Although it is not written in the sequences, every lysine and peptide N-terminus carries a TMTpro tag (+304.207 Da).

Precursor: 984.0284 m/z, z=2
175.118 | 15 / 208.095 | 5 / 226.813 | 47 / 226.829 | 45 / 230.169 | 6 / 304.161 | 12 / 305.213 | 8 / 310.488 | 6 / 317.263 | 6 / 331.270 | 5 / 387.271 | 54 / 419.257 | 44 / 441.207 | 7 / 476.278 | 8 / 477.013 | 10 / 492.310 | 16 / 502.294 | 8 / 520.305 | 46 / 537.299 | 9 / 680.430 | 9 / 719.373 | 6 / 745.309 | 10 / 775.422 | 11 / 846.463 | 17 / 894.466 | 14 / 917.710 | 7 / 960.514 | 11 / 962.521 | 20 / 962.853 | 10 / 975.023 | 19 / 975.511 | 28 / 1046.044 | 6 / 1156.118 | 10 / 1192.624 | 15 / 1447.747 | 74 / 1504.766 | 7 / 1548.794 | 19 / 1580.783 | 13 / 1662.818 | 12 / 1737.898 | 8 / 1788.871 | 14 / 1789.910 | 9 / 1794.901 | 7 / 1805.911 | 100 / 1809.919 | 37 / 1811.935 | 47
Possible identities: {"NTPSAANISAYADIVR": "99%"}
Formula: C79[13C]7H140N22[15N]2O28
Monoisotopic mass: 1966.0444 Da
Intensity explained: 48%
Residues the ladder does not order: P3-A5, S9-A12, I14-V15
Matched peaks: 175.12: y1 +R; 387.27: y3 +IV; 502.29: y4 +D; 894.47: y8; 1192.62: y11 +ANI; 1447.75: y14 +PSA; 1548.79: y15 +T; 419.26: b1 +N; 520.31: b2 +T; 775.42: b5 +PSA; 846.46: b6 +A; 960.51: b7 +N; 1580.78: b13; 719.37: y6-17; 492.31: a2; 975.02: parent-18^2; 975.51: parent-17^2; 441.21: int PSAAN; 305.21: whole tag

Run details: Peptides were generated by digestion with trypsin. Mass spectrometer used: Orbitrap Fusion Lumos.